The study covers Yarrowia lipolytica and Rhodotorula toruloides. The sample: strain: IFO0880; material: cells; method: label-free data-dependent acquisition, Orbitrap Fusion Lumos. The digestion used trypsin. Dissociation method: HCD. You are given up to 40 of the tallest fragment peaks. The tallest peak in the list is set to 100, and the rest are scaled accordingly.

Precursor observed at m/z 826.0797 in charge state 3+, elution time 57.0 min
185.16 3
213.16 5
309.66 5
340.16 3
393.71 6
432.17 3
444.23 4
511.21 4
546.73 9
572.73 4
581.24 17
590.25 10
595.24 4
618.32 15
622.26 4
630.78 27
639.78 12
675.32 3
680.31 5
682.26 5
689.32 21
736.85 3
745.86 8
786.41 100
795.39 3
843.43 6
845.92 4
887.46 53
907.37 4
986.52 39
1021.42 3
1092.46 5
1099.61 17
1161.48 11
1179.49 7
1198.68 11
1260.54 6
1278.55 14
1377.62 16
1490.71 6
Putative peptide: YMHYSPQNASVVLVTPAPGTSTR
Estimated confidence: 99%
Alternative assignments: none
Elemental formula: C109H170N30O34S | Calculated mass: 2475.2216 Da | Share of listed intensity explained: 96% | Cleavages seen: 12 of 22 | Neutral mass: 2475.217 Da | Order not shown by the fragments: Y1-H3, Y4-S5, P6-Q7, P16-A17, P18-R23
Identified fragments: {"185.16": "internal VL-CO", "213.16": "internal VL", "309.66": "y6²⁺", "340.16": "internal PQN", "393.71": "y8²⁺", "432.17": "b3", "444.23": "y9²⁺", "511.21": "b8²⁺", "546.73": "b9²⁺", "581.24": "b10-H2O²⁺", "590.25": "b10²⁺", "618.32": "y6", "630.78": "b11-H2O²⁺", "639.78": "b11²⁺", "680.31": "b12-H2O²⁺", "682.26": "b5", "689.32": "b12²⁺", "736.85": "b13-H2O²⁺", "745.86": "b13²⁺", "786.41": "y8", "795.39": "b14²⁺", "845.92": "b15²⁺", "887.46": "y9", "907.37": "b7", "986.52": "y10", "1021.42": "b8", "1092.46": "b9", "1099.61": "y11", "1161.48": "b10-H2O", "1179.49": "b10", "1198.68": "y12", "1260.54": "b11-H2O", "1278.55": "b11", "1377.62": "b12", "1490.71": "b13"}